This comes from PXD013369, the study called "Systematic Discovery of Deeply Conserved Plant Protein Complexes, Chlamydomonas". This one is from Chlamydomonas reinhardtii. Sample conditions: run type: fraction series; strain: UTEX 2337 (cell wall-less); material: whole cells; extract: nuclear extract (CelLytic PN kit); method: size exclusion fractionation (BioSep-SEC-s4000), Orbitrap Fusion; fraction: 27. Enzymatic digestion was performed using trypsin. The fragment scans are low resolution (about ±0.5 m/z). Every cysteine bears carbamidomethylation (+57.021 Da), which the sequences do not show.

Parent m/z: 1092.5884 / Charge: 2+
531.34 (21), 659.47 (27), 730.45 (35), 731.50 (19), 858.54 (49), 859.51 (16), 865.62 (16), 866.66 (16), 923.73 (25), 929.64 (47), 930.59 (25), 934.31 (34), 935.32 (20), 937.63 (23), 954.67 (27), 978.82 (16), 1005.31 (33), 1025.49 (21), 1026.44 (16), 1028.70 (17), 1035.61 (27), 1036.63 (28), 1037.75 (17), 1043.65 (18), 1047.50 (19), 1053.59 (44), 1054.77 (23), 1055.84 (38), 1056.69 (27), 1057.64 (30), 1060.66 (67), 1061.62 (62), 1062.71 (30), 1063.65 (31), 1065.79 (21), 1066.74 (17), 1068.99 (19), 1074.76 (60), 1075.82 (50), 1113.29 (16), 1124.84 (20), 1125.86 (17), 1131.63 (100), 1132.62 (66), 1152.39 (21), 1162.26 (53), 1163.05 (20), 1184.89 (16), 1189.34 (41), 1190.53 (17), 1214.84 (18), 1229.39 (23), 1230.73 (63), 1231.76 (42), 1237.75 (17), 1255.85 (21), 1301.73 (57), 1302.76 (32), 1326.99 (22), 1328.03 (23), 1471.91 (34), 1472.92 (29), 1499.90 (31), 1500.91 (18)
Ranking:
#1 QDILATAGLAVAMAQAQVQER	fairly high, 90%
Modifications: none
Chemical formula: C92H158N28O31S
Calculated mass: 2183.1369 Da
Precursor error: +11.6 ppm
Intensity explained: 53%
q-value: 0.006
Protein's organism: Chlamydomonas reinhardtii
Precursor neutral mass: 2183.162 Da
Order taken from the database: D2-A7, G8-L9, V18-R21
Peak annotations:
m/z 531.34: y4
m/z 659.47: y5
m/z 730.45: y6
m/z 731.50: y6 M+1
m/z 858.54: y7
m/z 859.51: y7 M+1
m/z 865.62: b9-H2O
m/z 929.64: y8
m/z 930.59: y8 M+1
m/z 937.63: b10-NH3
m/z 954.67: b10
m/z 1028.70: y20++
m/z 1035.61: b11-H2O
m/z 1036.63: b11-NH3
m/z 1037.75: b11-NH3 M+1
m/z 1043.65: y9-NH3
m/z 1053.59: b11
m/z 1054.77: b11 M+1
m/z 1060.66: y9
m/z 1124.84: b12
m/z 1125.86: b12 M+1
m/z 1131.63: y10
m/z 1132.62: y10 M+1
m/z 1230.73: y11
m/z 1231.76: y11 M+1
m/z 1237.75: b13-H2O
m/z 1255.85: b13
m/z 1301.73: y12
m/z 1302.76: y12 M+1
m/z 1471.91: y14
m/z 1472.92: y14 M+1